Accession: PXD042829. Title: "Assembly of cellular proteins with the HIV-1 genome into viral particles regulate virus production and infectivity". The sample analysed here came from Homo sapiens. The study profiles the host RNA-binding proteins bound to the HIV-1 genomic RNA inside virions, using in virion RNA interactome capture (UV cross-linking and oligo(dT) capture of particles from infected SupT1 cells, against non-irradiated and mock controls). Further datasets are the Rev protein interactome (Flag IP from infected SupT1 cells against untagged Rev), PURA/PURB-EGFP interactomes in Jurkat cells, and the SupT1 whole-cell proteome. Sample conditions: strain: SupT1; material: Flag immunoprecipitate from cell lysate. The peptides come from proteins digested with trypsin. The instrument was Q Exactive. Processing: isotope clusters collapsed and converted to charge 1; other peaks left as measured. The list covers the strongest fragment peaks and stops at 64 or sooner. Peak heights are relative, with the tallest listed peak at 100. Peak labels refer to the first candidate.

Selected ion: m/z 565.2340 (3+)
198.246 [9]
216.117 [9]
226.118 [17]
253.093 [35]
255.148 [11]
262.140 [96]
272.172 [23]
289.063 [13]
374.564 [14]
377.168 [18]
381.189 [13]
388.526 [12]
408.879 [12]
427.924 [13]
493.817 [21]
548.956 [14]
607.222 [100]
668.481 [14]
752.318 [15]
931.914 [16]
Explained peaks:
* 262.14 = y2 +DK
ID: KTESGM(ox)YAC(cam)DLC(cam)DK, 0.60 / anything else, 0.40